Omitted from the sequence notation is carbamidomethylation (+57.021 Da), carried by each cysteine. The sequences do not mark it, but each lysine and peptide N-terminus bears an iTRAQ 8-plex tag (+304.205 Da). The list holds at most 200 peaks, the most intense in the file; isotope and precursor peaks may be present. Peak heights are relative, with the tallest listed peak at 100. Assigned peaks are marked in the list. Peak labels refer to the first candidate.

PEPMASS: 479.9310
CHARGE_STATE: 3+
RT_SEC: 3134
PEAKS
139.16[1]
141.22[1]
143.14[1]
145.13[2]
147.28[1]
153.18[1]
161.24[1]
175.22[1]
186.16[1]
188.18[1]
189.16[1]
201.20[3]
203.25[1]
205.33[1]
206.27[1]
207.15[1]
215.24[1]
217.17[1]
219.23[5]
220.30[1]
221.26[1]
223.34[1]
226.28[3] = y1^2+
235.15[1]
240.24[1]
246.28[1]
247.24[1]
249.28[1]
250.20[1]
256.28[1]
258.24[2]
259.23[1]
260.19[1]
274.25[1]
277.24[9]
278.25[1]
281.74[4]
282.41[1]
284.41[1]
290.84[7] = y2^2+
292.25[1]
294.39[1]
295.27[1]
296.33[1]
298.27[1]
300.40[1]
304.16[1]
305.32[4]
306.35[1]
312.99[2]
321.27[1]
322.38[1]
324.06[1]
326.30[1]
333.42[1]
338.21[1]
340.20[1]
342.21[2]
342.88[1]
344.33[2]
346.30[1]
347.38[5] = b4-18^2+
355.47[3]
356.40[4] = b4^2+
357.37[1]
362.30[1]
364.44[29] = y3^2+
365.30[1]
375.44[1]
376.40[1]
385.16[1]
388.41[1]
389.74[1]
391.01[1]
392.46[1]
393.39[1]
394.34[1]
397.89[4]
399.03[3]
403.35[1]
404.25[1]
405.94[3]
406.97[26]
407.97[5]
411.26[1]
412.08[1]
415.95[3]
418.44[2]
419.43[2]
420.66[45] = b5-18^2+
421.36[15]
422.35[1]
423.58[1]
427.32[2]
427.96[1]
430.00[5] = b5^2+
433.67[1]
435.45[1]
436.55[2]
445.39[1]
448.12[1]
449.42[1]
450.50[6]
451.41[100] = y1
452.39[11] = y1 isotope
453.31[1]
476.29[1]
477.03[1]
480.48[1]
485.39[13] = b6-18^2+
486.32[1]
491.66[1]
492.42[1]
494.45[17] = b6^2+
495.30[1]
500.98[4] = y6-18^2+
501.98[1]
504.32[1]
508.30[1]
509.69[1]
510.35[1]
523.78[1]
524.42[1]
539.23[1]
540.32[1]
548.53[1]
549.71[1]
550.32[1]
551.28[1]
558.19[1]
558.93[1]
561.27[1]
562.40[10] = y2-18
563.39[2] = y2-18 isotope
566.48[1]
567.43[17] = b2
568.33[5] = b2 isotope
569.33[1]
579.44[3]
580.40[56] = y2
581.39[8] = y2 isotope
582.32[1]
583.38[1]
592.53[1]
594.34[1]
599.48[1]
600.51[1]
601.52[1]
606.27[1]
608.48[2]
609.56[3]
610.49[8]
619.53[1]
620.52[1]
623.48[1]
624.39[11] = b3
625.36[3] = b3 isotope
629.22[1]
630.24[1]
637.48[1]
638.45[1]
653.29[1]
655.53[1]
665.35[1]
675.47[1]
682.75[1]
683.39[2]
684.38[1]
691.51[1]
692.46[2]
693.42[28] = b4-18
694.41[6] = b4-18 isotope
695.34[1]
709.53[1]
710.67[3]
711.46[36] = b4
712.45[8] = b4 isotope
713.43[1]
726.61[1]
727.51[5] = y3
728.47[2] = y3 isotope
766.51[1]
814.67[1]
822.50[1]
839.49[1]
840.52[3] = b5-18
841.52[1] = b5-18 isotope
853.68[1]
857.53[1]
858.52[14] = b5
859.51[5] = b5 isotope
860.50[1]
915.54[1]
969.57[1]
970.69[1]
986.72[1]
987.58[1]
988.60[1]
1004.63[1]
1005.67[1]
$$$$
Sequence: DFGSFEK
Probability: 0.98
Runners-up: n/a
Mods: only the fixed ones | Chemical formula: C52[13C]14H100N14[15N]2O19 | Monoisotopic mass: 1436.7761 Da | Mass error: -3.4 ppm | Measured neutral mass: 1436.771 Da | Residues whose order the peaks leave open: D1-F2

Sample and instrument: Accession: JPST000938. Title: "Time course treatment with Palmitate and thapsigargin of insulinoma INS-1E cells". Species of origin: Rattus rattus. Recorded for this sample: material: INS-1E insulinoma cells; strain: INS-1E. Peptides were generated by digestion with trypsin. Instrument: LTQ Orbitrap Velos, CID. MS2 resolution: low (0.5 m/z tolerance).